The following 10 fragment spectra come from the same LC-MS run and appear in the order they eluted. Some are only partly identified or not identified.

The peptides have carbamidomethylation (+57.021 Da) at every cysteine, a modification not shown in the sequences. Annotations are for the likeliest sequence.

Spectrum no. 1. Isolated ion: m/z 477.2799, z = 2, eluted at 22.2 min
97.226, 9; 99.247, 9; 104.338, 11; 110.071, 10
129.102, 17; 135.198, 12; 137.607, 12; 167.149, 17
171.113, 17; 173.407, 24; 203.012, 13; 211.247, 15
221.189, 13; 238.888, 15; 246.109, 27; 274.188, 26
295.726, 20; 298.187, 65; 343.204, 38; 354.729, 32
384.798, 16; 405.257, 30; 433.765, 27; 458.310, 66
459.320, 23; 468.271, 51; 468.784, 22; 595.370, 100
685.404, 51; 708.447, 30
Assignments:
y4 458.310
y5 595.370
y5(2+) 298.187
y6 708.447
y6(2+) 354.729
y7(2+) 405.257
y8(2+) 433.765
b3 246.109
parent-H2O(2+) 468.271
int(GL) 171.113
immonium H 110.071
Peptide call: SGTLHGLLR, probability 0.99
Modified residues: none
Backbone bonds with an ion: 5 of 8
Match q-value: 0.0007

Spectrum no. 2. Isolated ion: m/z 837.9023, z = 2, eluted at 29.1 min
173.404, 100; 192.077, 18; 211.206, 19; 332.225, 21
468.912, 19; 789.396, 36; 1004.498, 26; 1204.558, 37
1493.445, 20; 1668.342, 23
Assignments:
y6 789.396
y8 1004.498
y10 1204.558
Peptide call: EELVEASQPYEQPR, probability 0.60

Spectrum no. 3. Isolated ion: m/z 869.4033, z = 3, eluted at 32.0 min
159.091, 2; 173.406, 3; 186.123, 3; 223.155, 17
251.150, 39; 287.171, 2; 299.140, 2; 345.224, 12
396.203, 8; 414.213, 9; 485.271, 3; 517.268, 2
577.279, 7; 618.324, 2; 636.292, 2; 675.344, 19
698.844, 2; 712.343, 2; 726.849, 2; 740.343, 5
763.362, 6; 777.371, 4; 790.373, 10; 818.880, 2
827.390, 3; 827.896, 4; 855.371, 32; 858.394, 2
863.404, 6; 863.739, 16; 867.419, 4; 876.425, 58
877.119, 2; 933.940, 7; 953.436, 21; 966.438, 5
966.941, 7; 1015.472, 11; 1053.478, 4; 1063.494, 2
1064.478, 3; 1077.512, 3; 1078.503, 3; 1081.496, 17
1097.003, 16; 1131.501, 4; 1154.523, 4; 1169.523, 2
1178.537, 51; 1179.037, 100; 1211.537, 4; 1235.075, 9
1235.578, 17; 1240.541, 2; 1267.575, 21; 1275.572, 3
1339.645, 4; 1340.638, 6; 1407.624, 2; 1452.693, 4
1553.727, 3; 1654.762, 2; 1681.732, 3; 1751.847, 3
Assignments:
y3 345.224
y5 517.268
y6 618.324
y7 675.344
y8 790.373
y9 953.436
y10 1081.496
y11 1267.575
y13 1452.693
y13(2+) 726.849
y14 1553.727
y14(2+) 777.371
y15(2+) 827.896
y16 1751.847
y16(2+) 876.425
y17(2+) 933.940
y18(2+) 1015.472
y19(2+) 1097.003
y20(2+) 1178.537
y21(2+) 1235.075
b2 251.150
b3 414.213
b4 577.279
b5 740.343
b6 855.371
b8 1053.478
b9 1154.523
b10 1211.537
b11 1339.645
b12(2+) 763.362
b13(2+) 827.390
b15(2+) 966.438
b19(2+) 1131.501
y10-H2O 1063.494
y10-NH3 1064.478
y16-H2O(2+) 867.419
y20-H2O(2+) 1169.523
b3-H2O 396.203
b13-NH3(2+) 818.880
b20-H2O(2+) 1179.037
a2 223.155
a5 712.343
parent-H2O(3+) 863.404
parent-NH3(3+) 863.739
int(GK) 186.123
int(TGK) 287.171
int(PTTGK) 485.271
immonium W 159.091
b15(2+)+i 966.941
y21(2+)+i 1235.578
b11+i 1340.638
Peptide call: HLYYYDPTTGKWQYDGTGDLGR, probability 0.99
Modified residues: none
Backbone bonds with an ion: 18 of 21
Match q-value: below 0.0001

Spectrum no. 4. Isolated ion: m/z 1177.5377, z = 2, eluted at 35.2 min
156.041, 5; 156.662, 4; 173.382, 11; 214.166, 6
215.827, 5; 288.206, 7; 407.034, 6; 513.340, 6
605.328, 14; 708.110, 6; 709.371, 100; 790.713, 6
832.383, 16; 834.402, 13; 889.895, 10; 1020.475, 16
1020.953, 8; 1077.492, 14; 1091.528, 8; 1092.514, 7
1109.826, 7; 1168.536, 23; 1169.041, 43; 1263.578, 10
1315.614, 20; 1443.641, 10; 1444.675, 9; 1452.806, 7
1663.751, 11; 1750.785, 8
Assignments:
y2 288.206
y5 605.328
y7 834.402
y8 1020.475
y9 1091.528
y11 1315.614
y14 1663.751
y14(2+) 832.383
y15(2+) 889.895
y17(2+) 1020.953
y18(2+) 1077.492
b11 1263.578
parent-H2O(2+) 1168.536
parent-NH3(2+) 1169.041
Peptide call: SLLFDDGYQHSAWNDSTELR, probability 0.99
Modified residues: none
Backbone bonds with an ion: 10 of 19
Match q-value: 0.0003

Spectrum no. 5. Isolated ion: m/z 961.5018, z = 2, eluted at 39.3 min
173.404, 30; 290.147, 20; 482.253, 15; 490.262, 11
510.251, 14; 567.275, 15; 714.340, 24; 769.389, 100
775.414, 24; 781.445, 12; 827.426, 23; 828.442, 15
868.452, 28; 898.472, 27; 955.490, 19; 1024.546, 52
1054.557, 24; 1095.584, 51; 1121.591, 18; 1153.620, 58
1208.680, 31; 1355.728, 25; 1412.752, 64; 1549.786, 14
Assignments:
y2 290.147
y7 769.389
y8 868.452
y10 1024.546
y11 1095.584
y12 1208.680
y13 1355.728
y14 1412.752
y15 1549.786
y15(2+) 775.414
b4 510.251
b5 567.275
b6 714.340
b7 827.426
b8 898.472
b9 955.490
b10 1054.557
b11 1153.620
a4 482.253
Peptide call: MLQHGFLAGVVPPGLDDR, probability 0.99
Modified residues: none
Backbone bonds with an ion: 10 of 17
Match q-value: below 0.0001

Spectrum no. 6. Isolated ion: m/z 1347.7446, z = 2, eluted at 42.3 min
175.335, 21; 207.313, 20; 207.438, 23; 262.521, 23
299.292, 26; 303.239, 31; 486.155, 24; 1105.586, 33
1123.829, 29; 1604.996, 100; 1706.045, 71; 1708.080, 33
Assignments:
y15 1604.996
y16 1706.045
Peptide call: MTTQDVEAITPQSLINIRPVVAAVK, probability 0.60

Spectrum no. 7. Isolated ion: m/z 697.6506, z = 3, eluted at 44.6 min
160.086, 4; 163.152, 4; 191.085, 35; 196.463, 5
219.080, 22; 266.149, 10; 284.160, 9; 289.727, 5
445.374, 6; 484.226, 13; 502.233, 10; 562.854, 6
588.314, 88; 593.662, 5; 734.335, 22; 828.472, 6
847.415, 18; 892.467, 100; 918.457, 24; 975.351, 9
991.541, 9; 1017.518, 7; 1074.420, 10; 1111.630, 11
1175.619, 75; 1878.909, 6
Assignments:
y6 734.335
y7 847.415
y8 918.457
y9 1017.518
b9 975.351
b10 1074.420
y4-H2O 502.233
Peptide call: DQGELSDDDVVAIDVESER, probability 0.90
Modified residues: none
Backbone bonds with an ion: 5 of 18
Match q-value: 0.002

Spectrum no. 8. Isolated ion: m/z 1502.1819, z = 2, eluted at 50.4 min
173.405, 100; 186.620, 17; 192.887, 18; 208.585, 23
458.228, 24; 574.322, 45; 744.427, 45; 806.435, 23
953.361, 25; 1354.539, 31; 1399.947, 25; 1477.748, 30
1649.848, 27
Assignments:
y5 574.322
y7 744.427
y13 1477.748
y15 1649.848
b7 953.361
b11 1354.539
y4-NH3 458.228
Peptide call: DLMEDYWESNATADLDQYVAVVQEAK, probability 0.60

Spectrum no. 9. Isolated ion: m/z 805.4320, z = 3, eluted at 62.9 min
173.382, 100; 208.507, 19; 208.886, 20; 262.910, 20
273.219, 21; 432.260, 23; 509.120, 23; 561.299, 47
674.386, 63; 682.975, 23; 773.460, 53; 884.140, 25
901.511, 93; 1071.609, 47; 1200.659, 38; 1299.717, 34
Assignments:
y4 432.260
y5 561.299
y6 674.386
y7 773.460
y8 901.511
y10 1071.609
y11 1200.659
y12 1299.717
Peptide call: AETLSEIGSQVVEGIQVIEGVTR, probability 0.90
Modified residues: none
Backbone bonds with an ion: 8 of 22
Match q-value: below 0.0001

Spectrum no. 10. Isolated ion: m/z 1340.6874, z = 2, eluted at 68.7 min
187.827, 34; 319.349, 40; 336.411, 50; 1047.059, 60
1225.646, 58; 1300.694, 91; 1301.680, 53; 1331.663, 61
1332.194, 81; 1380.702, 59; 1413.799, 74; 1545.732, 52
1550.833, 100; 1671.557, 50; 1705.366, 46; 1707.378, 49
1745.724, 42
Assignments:
y12 1300.694
y13 1413.799
y14 1550.833
y22(2+) 1225.646
parent-H2O(2+) 1331.663
parent-NH3(2+) 1332.194
Peptide call: TELEEESAQLHLSIAELEAILADR, probability 0.60

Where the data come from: Source organism: Ferrimicrobium acidiphilum DSM 19497. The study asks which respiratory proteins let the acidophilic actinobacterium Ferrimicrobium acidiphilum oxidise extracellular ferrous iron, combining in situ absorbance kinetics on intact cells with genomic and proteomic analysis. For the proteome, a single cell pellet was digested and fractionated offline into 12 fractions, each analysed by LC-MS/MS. Proteins were subjected to digestion with trypsin. These are HCD spectra acquired on Orbitrap Fusion.